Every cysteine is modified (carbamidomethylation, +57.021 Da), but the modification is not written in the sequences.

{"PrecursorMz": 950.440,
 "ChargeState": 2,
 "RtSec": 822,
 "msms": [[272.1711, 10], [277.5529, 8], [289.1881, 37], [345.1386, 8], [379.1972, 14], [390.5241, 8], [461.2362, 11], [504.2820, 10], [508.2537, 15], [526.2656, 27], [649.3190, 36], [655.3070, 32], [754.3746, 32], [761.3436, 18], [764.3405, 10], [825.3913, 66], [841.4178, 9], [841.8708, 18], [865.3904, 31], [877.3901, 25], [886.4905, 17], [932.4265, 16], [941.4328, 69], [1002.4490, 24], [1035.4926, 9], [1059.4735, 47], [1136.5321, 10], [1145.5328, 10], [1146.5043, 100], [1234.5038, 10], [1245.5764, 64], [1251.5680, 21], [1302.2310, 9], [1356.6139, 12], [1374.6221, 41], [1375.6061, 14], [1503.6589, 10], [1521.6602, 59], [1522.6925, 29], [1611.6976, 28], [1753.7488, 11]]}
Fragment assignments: 289.1881 is y3 +AAK, 461.2362 is y5 +GD, 649.3190 is y7 +ST, 764.3405 is y8 +D, 865.3904 is y9 +T, 1002.4490 is y10 +H, 1059.4735 is y11 +G, 1146.5043 is y12 +S, 1245.5764 is y13 +V, 1374.6221 is y14 +E, 761.3436 is y15++ +F, 825.3913 is y16++ +K, 379.1972 is b3 +SYK, 526.2656 is b4 +F, 655.3070 is b5 +E, 754.3746 is b6 +V, 841.4178 is b7 +S, 1035.4926 is b9 +GH, 1136.5321 is b10 +T, 1251.5680 is b11 +D, 1611.6976 is b15, 841.8708 is b16++ +A, 1753.7488 is b17 +A, 877.3901 is b17++, 1356.6139 is y14-H2O, 1503.6589 is y15-H2O, 508.2537 is b4-H2O, 941.4328 is parent-H2O++, 345.1386 is int(TGDA), 504.2820 is int(KFEV)
Best hit: SYKFEVSGHTDSTGDAAK 0.99
Mods: none
Molecular formula: C81H122N22O31
Theoretical neutral mass: 1898.8646 Da
Bond coverage: 14 of 17
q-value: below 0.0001
Organism: Myxococcus xanthus
Observed mass: 1898.865 Da

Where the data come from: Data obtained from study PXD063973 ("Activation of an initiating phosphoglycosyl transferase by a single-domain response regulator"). Sampled organism(s): Myxococcus xanthus DK 1622. Experimental condition: strain: DK1622 background; material: cells. Protease for the digest: trypsin. MS2 spectra: HCD, acquired on Orbitrap Exploris 480.